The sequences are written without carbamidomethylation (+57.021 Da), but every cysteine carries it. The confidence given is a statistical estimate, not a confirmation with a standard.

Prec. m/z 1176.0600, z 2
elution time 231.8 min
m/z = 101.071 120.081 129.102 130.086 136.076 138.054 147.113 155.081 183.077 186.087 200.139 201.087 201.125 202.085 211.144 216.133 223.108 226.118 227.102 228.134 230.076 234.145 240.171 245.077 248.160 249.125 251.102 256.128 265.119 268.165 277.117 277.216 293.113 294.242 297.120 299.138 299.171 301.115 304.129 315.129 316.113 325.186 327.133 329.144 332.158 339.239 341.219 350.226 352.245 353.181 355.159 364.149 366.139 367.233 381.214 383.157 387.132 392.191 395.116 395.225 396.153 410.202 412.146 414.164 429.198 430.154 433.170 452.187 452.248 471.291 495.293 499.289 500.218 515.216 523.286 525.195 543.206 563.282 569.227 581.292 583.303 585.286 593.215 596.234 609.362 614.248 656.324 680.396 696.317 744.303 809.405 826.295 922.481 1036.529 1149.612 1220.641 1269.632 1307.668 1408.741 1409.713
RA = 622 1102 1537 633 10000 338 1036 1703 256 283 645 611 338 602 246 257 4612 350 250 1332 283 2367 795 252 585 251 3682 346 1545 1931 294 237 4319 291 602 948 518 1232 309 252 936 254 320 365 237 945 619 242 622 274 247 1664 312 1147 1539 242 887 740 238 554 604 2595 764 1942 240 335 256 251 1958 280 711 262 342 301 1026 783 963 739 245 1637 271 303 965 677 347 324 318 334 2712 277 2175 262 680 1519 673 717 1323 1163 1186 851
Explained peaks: 147.113 [y1 +K]; 234.145 [y2 +S]; 381.214 [y3 +F]; 452.248 [y4 +A]; 581.292 [y5 +E]; 696.317 [y6 +D]; 809.405 [y7 +I]; 922.481 [y8 +I]; 1036.529 [y9 +N]; 1149.612 [y10 +I]; 1220.641 [y11 +A]; 1307.668 [y12 +S]; 1408.741 [y13 +T]; 251.102 [b2 +SY]; 414.164 [b3 +Y]; 543.206 [b4 +E]; 614.248 [b5 +A]; 129.102 [y1-H2O]; 130.086 [y1-NH3]; 216.133 [y2-H2O]; 563.282 [y5-H2O]; 396.153 [b3-H2O]; 525.195 [b4-H2O]; 596.234 [b5-H2O]; 826.295 [b7-NH3]; 223.108 [a2]; 515.216 [a4]; 183.077 [int EA-H2O]; 186.087 [int AN]; 200.139 [int IN-CO]; 201.087 [int EA]; 201.125 [int VT]; 228.134 [int IN]; 230.076 [int ND]; 245.077 [int DE]; 265.119 [int YE-CO]; 293.113 [int YE]; 297.120 [int EAN-H2O]; 299.138 [int YY-CO]; 299.171 [int AIN]; 301.115 [int AND]; 315.129 [int EAN]; 316.113 [int DEA]; 327.133 [int YY]; 329.144 [int NDV]; 341.219 [int INI]; 364.149 [int YEA]; 429.198 [int IDEA]; 430.154 [int EAND]; 120.081 [immonium F]; 136.076 [immonium Y]
Call: SYYEANDVTSAINIIDEAFSK selected as M+1
Reliability: 90%
PTMs: none
Elemental formula: C104H156N24O38
Calculated monoisotopic mass: 2349.1012 Da
Protein: General transcription factor 3C polypeptide 3 (GTF3C3, Q9Y5Q9)
Position in protein: 299-319
Organism: Homo sapiens
Residues whose order the peaks leave open: S1-Y2, N6-V8

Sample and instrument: The sample material stems from Homo sapiens. Recorded for this sample: material: peripheral blood mononuclear cells; treatment: inflammatory stimulation; extract: nuclear proteins; method: Q Exactive LC-MS/MS. The protease used was trypsin. Peptides were fragmented with HCD.